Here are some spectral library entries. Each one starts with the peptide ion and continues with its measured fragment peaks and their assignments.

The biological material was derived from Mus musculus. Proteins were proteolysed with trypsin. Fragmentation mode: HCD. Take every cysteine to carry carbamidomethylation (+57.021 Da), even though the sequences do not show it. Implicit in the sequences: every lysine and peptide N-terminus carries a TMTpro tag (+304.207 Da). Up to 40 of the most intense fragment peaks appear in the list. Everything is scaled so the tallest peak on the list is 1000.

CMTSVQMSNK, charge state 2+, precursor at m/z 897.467
181.534 | 45
232.177 | 65
233.180 | 70
305.214 | 94 = whole tag
323.225 | 45
388.289 | 46
451.320 | 147 = y1
465.246 | 140 = b1
565.362 | 72 = y2
596.286 | 76 = b2
652.395 | 144 = y3
697.333 | 101 = b3
756.369 | 43 = a4
766.355 | 40 = b4-H2O
783.435 | 151 = y4
784.365 | 149 = b4
855.437 | 39 = a5
865.423 | 63 = b5-H2O
883.433 | 181 = b5
888.457 | 43 = precursor-H2O(2+)
888.953 | 98 = precursor-NH3(2+)
894.464 | 54 = y5-NH3
911.494 | 159 = y5
1010.566 | 65 = y6
1011.491 | 242 = b6
1097.592 | 118 = y7
1142.531 | 124 = b7
1198.640 | 77 = y8
1229.564 | 59 = b8
1329.685 | 64 = y9
1343.608 | 80 = b9
1361.619 | 40
1473.652 | 36
1489.716 | 53
1561.756 | 74
1615.767 | 104
1632.787 | 480
1633.788 | 1000
1636.797 | 94
1662.784 | 38
Reliability: very high

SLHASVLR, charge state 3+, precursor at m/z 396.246
156.077 | 52
156.113 | 77
158.092 | 100 = y1-NH3
160.179 | 56
175.119 | 459 = y1
209.103 | 90 = int(HA)
237.174 | 115
240.134 | 119
263.669 | 135
271.177 | 190 = y2-NH3
294.192 | 51
294.694 | 64
305.214 | 165 = whole tag
321.699 | 170 = b3(2+)
341.703 | 174 = y6(2+)
364.251 | 66 = a1
366.267 | 136
374.236 | 83
387.270 | 61 = y3
391.728 | 61 = b5-H2O(2+)
392.247 | 700 = b1
402.278 | 69
403.281 | 109
449.315 | 65
450.318 | 109
451.320 | 305
474.304 | 475 = y4
477.336 | 238 = a2
487.320 | 161 = b2-H2O
501.347 | 99
502.350 | 125
503.352 | 127
505.331 | 904 = b2
527.331 | 77 = y5-H2O
545.341 | 1000 = y5
587.378 | 56
600.416 | 62
601.418 | 78
682.400 | 203 = y6
795.484 | 67 = y7
Reliability: very high